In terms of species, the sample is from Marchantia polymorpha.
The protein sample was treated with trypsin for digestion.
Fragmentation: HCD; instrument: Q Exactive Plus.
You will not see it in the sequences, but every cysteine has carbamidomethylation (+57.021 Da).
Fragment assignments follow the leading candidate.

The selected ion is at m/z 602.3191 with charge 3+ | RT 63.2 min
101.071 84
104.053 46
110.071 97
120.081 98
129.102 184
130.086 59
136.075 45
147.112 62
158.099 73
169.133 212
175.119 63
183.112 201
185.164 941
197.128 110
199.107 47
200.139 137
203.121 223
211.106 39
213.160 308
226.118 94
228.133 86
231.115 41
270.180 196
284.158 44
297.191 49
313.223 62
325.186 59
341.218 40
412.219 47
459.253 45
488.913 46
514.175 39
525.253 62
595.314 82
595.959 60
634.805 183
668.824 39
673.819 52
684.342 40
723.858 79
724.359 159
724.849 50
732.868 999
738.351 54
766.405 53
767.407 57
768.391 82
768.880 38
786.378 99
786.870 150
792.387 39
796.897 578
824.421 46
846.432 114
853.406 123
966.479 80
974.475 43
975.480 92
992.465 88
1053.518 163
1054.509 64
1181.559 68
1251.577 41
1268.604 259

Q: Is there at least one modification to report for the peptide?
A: No, there is none to report.

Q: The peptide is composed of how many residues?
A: It contains 16 residues.

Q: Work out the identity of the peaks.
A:
147.112  y1 +K
595.314  y4 +YRE
724.359  y5 +E
853.406  y6 +E
966.479  y7 +L
1053.518  y8 +S
1268.604  y10 +SQ
634.805  y10^2+
684.342  y11^2+ +V
732.868  y12^2+ +P
768.391  y13^2+ +A
796.897  y14^2+ +G
846.432  y15^2+ +V
213.160  b2 +LV
270.180  b3 +G
341.218  b4 +A
129.102  y1-H2O
130.086  y1-NH3
1251.577  y10-NH3
723.858  y12-H2O^2+
185.164  a2
313.223  a4
169.133  int(PV-CO)
197.128  int(PV)
226.118  int(GAP)
228.133  int(VGA)
284.158  int(PVS)
325.186  int(VGAP)
412.219  int(PVSQ)
101.071  imm. Q
136.075  imm. Y

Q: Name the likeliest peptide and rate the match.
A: LVGAPVSQSLEEYREK [firm]

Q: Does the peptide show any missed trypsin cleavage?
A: Missed cleavages: 1; C-terminal to R14.